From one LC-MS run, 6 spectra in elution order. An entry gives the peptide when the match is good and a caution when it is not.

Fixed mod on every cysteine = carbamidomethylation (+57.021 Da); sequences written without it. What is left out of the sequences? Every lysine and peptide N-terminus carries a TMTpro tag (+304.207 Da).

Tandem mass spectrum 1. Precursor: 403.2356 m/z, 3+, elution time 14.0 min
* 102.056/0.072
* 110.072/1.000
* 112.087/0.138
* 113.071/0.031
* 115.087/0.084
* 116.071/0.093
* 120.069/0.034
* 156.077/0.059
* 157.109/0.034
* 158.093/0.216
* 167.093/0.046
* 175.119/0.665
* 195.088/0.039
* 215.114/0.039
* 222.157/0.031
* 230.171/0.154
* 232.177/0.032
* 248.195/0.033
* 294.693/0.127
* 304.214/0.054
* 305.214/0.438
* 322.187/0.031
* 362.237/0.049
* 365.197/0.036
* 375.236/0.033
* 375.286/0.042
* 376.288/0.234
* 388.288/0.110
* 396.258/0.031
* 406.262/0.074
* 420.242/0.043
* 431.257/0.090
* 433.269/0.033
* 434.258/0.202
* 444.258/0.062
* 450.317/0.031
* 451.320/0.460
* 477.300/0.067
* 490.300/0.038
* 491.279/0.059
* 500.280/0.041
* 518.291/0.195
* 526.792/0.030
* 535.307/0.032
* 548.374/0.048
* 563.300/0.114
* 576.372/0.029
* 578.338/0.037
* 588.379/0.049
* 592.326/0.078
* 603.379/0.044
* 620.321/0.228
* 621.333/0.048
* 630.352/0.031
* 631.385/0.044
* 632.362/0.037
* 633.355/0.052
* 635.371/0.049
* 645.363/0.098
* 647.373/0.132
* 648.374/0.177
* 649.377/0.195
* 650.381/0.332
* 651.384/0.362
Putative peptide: none found

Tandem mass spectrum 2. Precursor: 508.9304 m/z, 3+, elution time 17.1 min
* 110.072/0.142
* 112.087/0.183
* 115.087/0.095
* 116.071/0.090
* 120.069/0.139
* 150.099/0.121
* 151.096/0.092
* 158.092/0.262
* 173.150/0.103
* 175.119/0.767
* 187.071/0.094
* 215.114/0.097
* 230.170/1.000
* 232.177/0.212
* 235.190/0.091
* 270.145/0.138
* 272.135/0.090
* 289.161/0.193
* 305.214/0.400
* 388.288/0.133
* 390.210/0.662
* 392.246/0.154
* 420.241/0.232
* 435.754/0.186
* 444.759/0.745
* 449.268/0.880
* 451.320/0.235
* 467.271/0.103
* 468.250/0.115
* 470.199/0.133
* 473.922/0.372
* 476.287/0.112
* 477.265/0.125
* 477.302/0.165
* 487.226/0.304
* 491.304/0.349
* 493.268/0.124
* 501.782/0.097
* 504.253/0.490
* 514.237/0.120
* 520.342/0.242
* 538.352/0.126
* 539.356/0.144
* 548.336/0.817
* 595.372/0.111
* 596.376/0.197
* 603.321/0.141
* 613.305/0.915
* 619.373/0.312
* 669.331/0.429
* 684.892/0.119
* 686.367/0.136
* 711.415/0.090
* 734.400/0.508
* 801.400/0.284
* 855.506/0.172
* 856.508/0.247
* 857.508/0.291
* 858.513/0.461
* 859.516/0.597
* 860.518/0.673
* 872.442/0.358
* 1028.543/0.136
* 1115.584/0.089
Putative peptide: unidentified

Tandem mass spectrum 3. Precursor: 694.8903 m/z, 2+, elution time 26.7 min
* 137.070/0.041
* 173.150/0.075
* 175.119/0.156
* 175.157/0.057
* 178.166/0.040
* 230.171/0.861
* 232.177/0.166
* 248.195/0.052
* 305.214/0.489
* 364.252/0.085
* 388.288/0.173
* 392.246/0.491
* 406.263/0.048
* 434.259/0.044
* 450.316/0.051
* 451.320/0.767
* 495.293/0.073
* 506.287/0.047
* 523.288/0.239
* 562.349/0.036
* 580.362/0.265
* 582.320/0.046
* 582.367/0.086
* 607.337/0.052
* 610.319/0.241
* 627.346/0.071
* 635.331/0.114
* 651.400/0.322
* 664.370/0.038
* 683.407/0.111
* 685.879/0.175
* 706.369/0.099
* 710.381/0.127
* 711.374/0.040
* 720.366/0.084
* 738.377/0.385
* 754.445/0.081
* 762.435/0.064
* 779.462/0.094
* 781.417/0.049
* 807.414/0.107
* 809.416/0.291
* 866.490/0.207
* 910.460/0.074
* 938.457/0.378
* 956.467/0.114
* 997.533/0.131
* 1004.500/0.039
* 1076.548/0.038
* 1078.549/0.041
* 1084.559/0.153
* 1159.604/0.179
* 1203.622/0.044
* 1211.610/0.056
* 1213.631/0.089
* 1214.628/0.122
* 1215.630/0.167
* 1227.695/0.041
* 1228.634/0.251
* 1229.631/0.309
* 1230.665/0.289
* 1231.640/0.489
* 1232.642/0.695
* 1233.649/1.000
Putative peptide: SMSQAEK 95%
Intensity explained: 43%
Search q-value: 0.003
Assignments: 305.21 (intact tag), 364.25 (a1), 392.25 (b1), 451.32 (y1), 495.29 (a2), 523.29 (b2), 562.35 (y2-18), 580.36 (y2), 582.32 (a3), 610.32 (b3), 651.40 (y3), 685.88 (precursor-18^2+), 710.38 (a4), 720.37 (b4-18), 738.38 (b4), 762.44 (y4-17), 779.46 (y4), 781.42 (a5), 809.42 (b5), 866.49 (y5), 910.46 (a6), 938.46 (b6), 997.53 (y6)

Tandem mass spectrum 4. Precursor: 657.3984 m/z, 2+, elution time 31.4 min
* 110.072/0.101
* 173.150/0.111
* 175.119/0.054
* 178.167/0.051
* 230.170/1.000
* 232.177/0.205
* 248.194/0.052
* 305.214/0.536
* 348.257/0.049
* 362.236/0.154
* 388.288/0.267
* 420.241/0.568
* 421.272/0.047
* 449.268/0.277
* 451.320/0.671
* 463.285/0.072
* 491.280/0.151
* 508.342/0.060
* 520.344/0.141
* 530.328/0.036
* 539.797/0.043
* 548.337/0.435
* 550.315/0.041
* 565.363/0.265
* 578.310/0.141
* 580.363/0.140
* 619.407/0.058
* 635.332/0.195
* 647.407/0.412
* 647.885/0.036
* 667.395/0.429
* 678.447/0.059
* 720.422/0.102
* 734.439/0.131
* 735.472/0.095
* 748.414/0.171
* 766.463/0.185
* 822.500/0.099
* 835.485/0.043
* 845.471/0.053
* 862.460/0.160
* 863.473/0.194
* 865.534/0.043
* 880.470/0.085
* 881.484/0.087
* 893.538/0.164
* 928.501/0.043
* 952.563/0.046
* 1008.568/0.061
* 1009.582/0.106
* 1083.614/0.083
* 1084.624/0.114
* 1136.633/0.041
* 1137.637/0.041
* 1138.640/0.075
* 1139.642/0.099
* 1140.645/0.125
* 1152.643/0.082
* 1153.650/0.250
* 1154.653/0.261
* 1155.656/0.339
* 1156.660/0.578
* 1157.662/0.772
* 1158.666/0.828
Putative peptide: SGVVSEK 50% / GSVVSEK 25% / GSVSVEK 5%
Assignments (best match): 305.21 (intact tag), 421.27 (a2), 449.27 (b2), 451.32 (y1), 520.34 (a3), 530.33 (b3-18), 548.34 (b3), 580.36 (y2), 619.41 (a4), 647.41 (b4), 667.40 (y3), 734.44 (b5), 766.46 (y4), 835.49 (a6), 845.47 (b6-18), 863.47 (b6), 865.53 (y5)

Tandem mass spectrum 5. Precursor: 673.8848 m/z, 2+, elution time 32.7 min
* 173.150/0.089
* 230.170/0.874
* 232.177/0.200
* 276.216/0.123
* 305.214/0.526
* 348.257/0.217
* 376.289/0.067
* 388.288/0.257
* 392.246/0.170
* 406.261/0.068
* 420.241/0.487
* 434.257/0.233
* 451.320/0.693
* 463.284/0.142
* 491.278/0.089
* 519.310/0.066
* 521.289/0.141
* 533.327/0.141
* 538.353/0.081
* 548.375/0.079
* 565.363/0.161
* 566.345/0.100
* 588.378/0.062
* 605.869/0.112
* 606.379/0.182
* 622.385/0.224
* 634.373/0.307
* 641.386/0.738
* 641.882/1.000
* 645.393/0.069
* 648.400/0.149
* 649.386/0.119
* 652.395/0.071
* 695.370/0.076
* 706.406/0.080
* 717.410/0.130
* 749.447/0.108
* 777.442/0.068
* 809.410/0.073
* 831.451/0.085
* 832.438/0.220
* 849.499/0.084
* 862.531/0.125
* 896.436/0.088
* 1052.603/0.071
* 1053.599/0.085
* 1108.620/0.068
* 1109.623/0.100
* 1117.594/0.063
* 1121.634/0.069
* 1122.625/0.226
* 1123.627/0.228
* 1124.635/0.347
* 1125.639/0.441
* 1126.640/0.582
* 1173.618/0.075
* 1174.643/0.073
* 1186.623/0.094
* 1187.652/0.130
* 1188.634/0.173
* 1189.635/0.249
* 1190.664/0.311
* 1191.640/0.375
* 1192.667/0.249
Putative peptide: GEGFNSK 55%
Assignments: 305.21 (intact tag), 451.32 (y1), 463.28 (a2), 491.28 (b2), 538.35 (y2), 652.40 (y3), 695.37 (b4), 809.41 (b5), 896.44 (b6)

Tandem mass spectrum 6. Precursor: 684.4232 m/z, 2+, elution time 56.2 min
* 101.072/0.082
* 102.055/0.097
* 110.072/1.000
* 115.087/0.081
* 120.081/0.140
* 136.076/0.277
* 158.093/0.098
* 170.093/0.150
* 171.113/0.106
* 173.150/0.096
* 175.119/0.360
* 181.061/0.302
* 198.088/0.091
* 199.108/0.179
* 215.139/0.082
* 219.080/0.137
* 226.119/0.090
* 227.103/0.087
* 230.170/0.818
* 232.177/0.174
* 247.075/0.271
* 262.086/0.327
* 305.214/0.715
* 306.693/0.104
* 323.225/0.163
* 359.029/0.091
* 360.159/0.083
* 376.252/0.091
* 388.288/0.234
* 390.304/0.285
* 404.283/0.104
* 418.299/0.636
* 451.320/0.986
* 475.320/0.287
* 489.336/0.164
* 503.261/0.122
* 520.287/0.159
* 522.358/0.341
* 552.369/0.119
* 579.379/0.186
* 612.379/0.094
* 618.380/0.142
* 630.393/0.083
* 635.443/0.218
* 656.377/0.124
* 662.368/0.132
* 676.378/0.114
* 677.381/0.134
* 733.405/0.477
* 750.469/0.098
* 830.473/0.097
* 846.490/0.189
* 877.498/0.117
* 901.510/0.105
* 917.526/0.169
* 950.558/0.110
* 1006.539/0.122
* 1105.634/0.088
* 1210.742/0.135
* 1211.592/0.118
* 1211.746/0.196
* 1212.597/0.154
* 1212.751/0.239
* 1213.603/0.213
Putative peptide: LAEDLAK 85%
Intensity explained: 33%
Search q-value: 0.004
Assignments: 102.06 (immonium E), 305.21 (intact tag), 390.30 (a1), 418.30 (b1), 451.32 (y1), 489.34 (b2), 522.36 (y2), 618.38 (b3), 635.44 (y3), 733.41 (b4), 750.47 (y4), 846.49 (b5), 917.53 (b6)

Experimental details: The sample derives from Arabidopsis thaliana. Nine-day-old seedlings were lysed in SDT buffer, digested with trypsin by FASP, and 100 µg peptides per sample were TMT-labelled. The pooled peptides were fractionated and analysed by LC-MS/MS on a Q Exactive HF. Recorded for this sample: material: seedlings; medium: MS solid medium. The digesting enzyme was trypsin. Measured on Q Exactive HF (HCD).